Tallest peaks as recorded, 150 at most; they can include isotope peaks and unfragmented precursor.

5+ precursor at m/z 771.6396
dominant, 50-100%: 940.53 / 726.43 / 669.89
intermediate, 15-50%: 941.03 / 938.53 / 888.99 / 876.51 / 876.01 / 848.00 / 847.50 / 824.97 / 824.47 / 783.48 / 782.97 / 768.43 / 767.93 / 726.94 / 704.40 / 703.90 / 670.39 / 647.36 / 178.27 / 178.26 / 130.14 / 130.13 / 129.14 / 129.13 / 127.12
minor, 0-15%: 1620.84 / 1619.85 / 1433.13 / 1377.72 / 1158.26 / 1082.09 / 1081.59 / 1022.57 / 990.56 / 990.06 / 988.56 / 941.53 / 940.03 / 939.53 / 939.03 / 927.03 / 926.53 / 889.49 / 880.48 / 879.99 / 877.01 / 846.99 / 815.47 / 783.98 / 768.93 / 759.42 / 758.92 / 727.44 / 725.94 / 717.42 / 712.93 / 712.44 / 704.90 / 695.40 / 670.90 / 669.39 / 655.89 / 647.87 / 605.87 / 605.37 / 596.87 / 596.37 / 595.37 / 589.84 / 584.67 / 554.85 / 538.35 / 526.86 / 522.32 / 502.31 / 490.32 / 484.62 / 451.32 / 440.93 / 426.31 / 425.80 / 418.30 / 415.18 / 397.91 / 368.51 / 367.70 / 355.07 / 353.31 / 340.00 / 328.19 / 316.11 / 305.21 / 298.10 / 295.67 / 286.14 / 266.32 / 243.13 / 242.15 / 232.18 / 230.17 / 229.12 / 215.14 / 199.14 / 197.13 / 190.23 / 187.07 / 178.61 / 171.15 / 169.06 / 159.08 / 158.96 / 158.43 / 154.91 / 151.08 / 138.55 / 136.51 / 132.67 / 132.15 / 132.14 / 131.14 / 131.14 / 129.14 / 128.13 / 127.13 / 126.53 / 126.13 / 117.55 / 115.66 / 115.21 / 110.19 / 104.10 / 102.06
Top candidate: (tmtpro)-IK(tmtpro)EETEIIEGEVVEIQIDRPATGTGSK(tmtpro), 99%
Calculated monoisotopic mass: 3853.1506 Da
Intensity explained: 84%
Backbone bonds with an ion: 22 of 26
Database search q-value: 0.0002
Source protein: RuvB-like 2 (Ruvbl2, Q9WTM5)
Observed mass: 3853.162 Da
Ions assigned:
* 669.89 = b6^2+
* 726.43 = b7^2+
* 940.53 = b11^2+
* 782.97 = b8^2+
* 767.93 = y12^2+
* 726.94 = b7^2+ isotope
* 941.03 = b11^2+ isotope
* 670.39 = b6^2+ isotope
* 130.13 = tag reporter
* 847.50 = b9^2+
* 783.48 = b8^2+ isotope
* 876.01 = b10^2+
* 129.13 = tag reporter
* 824.47 = y13^2+
* 888.99 = y14^2+
* 768.43 = y12^2+ isotope
* 129.14 = tag reporter
* 824.97 = y13^2+ isotope
* 130.14 = tag reporter
* 938.53 = y15^2+
* 876.51 = b10^2+ isotope
* 848.00 = b9^2+ isotope
* 127.12 = tag reporter
* 703.90 = y11^2+
* 704.40 = y11^2+ isotope
* 647.36 = y10^2+
* 589.84 = y9^2+
* 128.13 = tag reporter
* 889.49 = y14^2+ isotope
* 451.32 = y1
* 990.06 = b12^2+
* 126.13 = tag reporter
* 127.13 = tag reporter
* 229.12 = internal EV
* 939.03 = y15^2+ isotope
* 595.37 = y3
* 131.14 = tag reporter
* 941.53 = b11^2+ 2nd isotope
* 132.15 = tag reporter
* 990.56 = b12^2+ isotope
* 538.35 = y2
* 132.14 = tag reporter
* 131.14 = tag reporter
* 605.37 = b5^2+
* 102.06 = imm. E
* 759.42 = y12-18^2+ isotope
* 554.85 = b4^2+
* 243.13 = internal EI
* 879.99 = y14-18^2+
* 880.48 = y14-18^2+ isotope
* 1022.57 = y8
* 187.07 = internal EG
* 605.87 = b5^2+ isotope
* 490.32 = b3^2+
* 727.44 = b7^2+ 2nd isotope
* 215.14 = internal EI-28
* 418.30 = b1
* 758.92 = y12-18^2+
* 305.21 = tag ion
* 939.53 = y15^2+ 2nd isotope
* 670.90 = b6^2+ 2nd isotope
* 815.47 = y13-18^2+
* 768.93 = y12^2+ 2nd isotope
* 286.14 = internal GEV
* 596.37 = b5-18^2+
* 877.01 = b10^2+ 2nd isotope
* 596.87 = b5-18^2+ isotope
* 940.03 = y15^2+ 3rd isotope
* 415.18 = internal EGEV
* 717.42 = b7-18^2+
* 171.15 = internal VV-28
* 316.11 = internal EGE
* 425.80 = b2^2+
* 169.06 = internal EG-18
* 783.98 = b8^2+ 2nd isotope
* 704.90 = y11^2+ 2nd isotope
* 426.31 = b2^2+ isotope
* 242.15 = internal IQ
* 159.08 = internal TG
* 298.10 = internal EGE-18
* 328.19 = internal EVV
* 199.14 = internal VV
* 129.14 = tag reporter

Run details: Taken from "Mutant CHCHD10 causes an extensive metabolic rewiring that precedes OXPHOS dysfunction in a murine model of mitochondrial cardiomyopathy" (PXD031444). Sample: Mus musculus. Conditions of this sample: material: heart. Enzymatic digestion was performed using trypsin. Acquisition: HCD on Orbitrap Fusion Lumos.